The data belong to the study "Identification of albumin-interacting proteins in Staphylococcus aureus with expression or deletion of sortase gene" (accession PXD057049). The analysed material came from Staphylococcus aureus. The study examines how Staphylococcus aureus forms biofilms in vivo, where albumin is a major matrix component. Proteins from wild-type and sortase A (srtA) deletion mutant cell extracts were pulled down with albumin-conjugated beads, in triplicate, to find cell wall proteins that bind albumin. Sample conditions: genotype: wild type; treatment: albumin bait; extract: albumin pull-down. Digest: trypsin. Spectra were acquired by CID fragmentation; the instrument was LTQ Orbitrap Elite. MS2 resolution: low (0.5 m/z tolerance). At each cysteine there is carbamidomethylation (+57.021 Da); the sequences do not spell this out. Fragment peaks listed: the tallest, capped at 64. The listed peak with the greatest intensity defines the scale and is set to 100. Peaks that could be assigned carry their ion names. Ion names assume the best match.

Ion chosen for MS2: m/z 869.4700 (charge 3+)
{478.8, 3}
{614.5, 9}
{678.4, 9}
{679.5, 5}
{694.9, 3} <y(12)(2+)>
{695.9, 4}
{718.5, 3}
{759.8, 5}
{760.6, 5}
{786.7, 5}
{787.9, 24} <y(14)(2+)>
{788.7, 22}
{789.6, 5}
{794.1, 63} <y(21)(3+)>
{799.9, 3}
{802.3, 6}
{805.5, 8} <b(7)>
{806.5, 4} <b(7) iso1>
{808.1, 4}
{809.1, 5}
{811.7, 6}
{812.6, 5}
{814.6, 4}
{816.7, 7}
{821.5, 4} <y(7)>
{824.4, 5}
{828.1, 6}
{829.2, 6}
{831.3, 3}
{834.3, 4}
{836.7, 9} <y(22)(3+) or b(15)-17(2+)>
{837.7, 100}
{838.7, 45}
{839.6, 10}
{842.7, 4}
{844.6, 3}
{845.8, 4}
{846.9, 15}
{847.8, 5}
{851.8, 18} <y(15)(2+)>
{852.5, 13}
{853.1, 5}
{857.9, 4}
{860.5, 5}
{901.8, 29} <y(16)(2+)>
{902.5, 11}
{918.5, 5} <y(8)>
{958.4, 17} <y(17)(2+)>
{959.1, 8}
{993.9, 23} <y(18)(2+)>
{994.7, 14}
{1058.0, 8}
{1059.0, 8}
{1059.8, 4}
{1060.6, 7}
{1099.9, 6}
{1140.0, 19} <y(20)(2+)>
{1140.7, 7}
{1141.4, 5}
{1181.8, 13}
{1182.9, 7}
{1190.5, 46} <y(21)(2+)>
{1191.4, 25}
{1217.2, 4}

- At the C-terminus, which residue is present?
  The residue is arginine (R).

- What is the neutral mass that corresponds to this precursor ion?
  The calculation (m/z − 1.00728) × 3 returns 2605.388 Da.

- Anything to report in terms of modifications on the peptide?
  Nope.

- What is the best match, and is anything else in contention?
  VKTYEAIVKGENISRPSVPESFR - near certain, 99%

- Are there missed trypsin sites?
  2 in total, after K2 and K9.